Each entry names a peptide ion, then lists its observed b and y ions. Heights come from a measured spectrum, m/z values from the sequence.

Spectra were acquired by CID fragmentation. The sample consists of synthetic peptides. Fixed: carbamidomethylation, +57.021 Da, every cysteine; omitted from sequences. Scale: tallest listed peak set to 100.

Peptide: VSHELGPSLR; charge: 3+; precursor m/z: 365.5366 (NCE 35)
* 175.119=3 = y1
* 187.108=2 = b2
* 236.648=100 = y4(2+)
* 265.158=26 = y5(2+)
* 283.650=7 = b5(2+)
* 288.203=10 = y2
* 312.161=14 = b6(2+)
* 321.700=2 = y6(2+)
* 324.167=2 = b3
* 375.235=41 = y3
* 404.203=2 = b8(2+)
* 453.209=4 = b4
* 454.751=14 = y8(2+)
* 472.288=51 = y4
* 498.267=75 = y9(2+)
* 529.309=21 = y5
* 566.293=14 = b5
* 623.315=36 = b6
* 771.436=1 = y7

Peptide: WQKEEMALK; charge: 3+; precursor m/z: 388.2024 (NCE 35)
* 147.113=16 = y1
* 166.121=11 = y3(2+)
* 231.641=11 = y4(2+)
* 260.197=16 = y2
* 286.645=11 = b4(2+)
* 315.145=11 = b2
* 331.234=63 = y3
* 351.166=16 = b5(2+)
* 360.683=11 = y6(2+)
* 416.687=16 = b6(2+)
* 424.731=74 = y7(2+)
* 443.240=11 = b3
* 452.205=11 = b7(2+)
* 462.274=47 = y4
* 488.760=100 = y8(2+)
* 508.747=42 = b8(2+)
* 591.317=11 = y5
* 720.360=37 = y6

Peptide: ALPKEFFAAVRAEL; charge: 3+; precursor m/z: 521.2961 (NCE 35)
* 185.128=6 = b2
* 244.645=2 = y4(2+)
* 261.145=2 = y2
* 294.179=1 = y5(2+)
* 329.698=6 = y6(2+)
* 332.182=2 = y3
* 365.216=9 = y7(2+)
* 410.276=1 = b4
* 417.231=5 = b7(2+)
* 438.751=8 = y8(2+)
* 452.750=26 = b8(2+)
* 488.283=35 = y4
* 512.285=40 = y9(2+)
* 537.803=6 = b10(2+)
* 587.351=20 = y5
* 615.853=8 = b11(2+)
* 640.854=1 = y11(2+)
* 651.372=8 = b12(2+)
* 658.388=19 = y6
* 686.387=3 = b6
* 689.380=77 = y12(2+)
* 715.893=100 = b13(2+)
* 729.425=6 = y7
* 833.456=6 = b7
* 904.493=6 = b8
* 975.530=2 = b9